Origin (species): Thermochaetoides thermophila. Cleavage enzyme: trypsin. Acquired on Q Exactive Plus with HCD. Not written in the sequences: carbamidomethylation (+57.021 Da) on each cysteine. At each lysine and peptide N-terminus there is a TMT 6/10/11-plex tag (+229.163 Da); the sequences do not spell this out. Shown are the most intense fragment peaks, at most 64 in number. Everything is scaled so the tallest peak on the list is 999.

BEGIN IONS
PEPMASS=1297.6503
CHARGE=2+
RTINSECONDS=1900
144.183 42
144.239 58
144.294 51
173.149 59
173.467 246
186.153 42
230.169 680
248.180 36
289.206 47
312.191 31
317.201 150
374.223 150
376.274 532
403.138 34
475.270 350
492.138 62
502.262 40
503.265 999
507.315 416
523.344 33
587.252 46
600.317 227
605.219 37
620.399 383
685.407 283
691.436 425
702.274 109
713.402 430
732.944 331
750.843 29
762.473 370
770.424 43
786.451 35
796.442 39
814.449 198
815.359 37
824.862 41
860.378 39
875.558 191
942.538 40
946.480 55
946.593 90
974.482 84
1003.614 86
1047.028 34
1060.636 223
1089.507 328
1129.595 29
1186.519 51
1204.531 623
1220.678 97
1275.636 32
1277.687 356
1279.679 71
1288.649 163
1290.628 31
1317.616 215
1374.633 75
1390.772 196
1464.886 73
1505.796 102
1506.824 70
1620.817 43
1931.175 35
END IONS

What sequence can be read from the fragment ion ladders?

Since the precursor at m/z 1297.6503 has charge 2+, its neutral mass is 2593.286 Da.

The y-ion series, read from the C-terminus, with a start of 19.018 (water plus a proton):
y1 376.274: +357.256 = K(+229.16)
y2 507.315: +131.041 = M
y3 620.399: +113.084 = L/I
y4 691.436: +71.037 = A
y5 762.473: +71.037 = A
y6 875.558: +113.085 = L/I
y7 946.593: +71.035 = A
y8 1003.614: +57.021 = G
y9 1060.636: +57.022 = G
y11 1277.687: +217.051 = maybe C(+57.02) + G; order not shown
y12 1390.772: +113.085 = L/I
y13 1505.796: +115.024 = D
y14 1620.817: +115.021 = D
Spacing between the final y ion and MH+: 973.48 = residues left unassigned

b series, N-terminal end first, starting from the mass of a proton (1.007):
b1 317.201: +316.194 = S with the terminal +229.16
b2 374.223: +57.022 = G
b3 503.265: +129.042 = E
b4 600.317: +97.052 = P
b5 713.402: +113.085 = L/I
b6 814.449: +101.047 = T
b7 974.482: +160.033 = C(+57.02)
b8 1089.507: +115.025 = D
b9 1204.531: +115.024 = D
b10 1317.616: +113.085 = L/I
b11 1374.633: +57.017 = G

Joining the ladders at b 1374.633 and y 1060.636: 160.03 = C(+57.02)

The spectrum matches SGEPITCDDIGCGGALAALMK, whose calculated mass is 2593.296 Da. These steps cannot tell L from I.

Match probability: 99%
Marked peaks: 376.274: y1 | 507.315: y2 | 620.399: y3 | 691.436: y4 | 762.473: y5 | 875.558: y6 | 946.593: y7 | 1003.614: y8 | 1060.636: y9 | 1277.687: y11 | 1390.772: y12 | 1505.796: y13 | 1620.817: y14 | 317.201: b1 | 374.223: b2 | 503.265: b3 | 600.317: b4 | 713.402: b5 | 814.449: b6 | 974.482: b7 | 1089.507: b8 | 1204.531: b9 | 1317.616: b10 | 1374.633: b11 | 796.442: b6-18 | 1186.519: b9-18 | 289.206: a1 | 475.270: a3 | 685.407: a5 | 786.451: a6 | 946.480: a7 | 1288.649: p-18^2+ | 312.191: internal PIT | 492.138: internal TCDD | 587.252: internal PITCD | 702.274: internal PITCDD | 230.169: intact tag